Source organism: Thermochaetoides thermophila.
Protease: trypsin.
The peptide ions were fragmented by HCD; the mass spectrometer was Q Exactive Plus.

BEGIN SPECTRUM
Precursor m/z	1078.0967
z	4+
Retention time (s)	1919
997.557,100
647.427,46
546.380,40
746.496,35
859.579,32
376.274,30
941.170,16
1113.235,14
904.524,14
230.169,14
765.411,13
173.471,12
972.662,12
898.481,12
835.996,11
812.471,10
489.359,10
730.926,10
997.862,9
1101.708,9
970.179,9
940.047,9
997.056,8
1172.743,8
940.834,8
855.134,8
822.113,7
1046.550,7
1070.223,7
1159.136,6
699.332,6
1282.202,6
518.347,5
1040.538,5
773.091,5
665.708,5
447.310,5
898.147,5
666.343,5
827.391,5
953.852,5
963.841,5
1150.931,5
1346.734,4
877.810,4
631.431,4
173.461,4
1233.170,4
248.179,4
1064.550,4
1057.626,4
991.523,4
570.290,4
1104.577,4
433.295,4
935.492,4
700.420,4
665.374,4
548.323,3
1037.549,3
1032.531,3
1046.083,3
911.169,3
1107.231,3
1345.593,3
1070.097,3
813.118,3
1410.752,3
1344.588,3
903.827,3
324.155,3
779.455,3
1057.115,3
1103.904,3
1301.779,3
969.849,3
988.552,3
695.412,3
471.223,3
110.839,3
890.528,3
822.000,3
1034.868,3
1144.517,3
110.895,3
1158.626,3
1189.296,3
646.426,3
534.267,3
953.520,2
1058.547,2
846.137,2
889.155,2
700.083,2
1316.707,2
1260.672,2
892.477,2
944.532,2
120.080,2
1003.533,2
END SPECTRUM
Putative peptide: [TMT6plex]-GPIVTD[Carbamidomethyl]K[TMT6plex]YAPIHADPPEFVEQSTEAEILVTGIK[TMT6plex]
Estimated probability: 45%
Identified fragments:
* 120.08 = imm(F)
* 230.17 = tag ion
* 324.16 = int(PPE)
* 376.27 = y1
* 471.22 = int(PPEF)
* 489.36 = y2
* 534.27 = int(PIHAD)
* 546.38 = y3
* 570.29 = int(PPEFV)
* 647.43 = y4
* 665.37 = b14(3+)
* 665.71 = b14(3+) 13C
* 695.41 = b8(2+)
* 699.33 = int(PPEFVE)
* 730.93 = b9(2+)
* 746.50 = y5
* 773.09 = b17(3+)
* 779.46 = b10(2+)
* 822.11 = b18(3+)
* 836.00 = b11(2+)
* 855.13 = b19(3+)
* 859.58 = y6
* 898.15 = b20(3+)
* 898.48 = b20(3+) 13C
* 904.52 = b12(2+)
* 940.05 = b13(2+)
* 940.83 = b21(3+)
* 941.17 = b21(3+) 13C
* 969.85 = b22(3+)
* 970.18 = b22(3+) 13C
* 972.66 = y7
* 988.55 = b14-18(2+)
* 997.06 = y16(2+)
* 997.56 = b14(2+)
* 1003.53 = b23(3+)
* 1046.08 = b15(2+)
* 1046.55 = b24(3+)
* 1070.22 = b25(3+)
* 1101.71 = y8
* 1113.24 = b26(3+)
* 1150.93 = b27(3+)
* 1158.63 = y19(2+)
* 1159.14 = b17(2+)
* 1172.74 = y9
* 1282.20 = b19(2+)
* 1301.78 = y10
* 1346.73 = b20(2+)
* 1410.75 = b21(2+)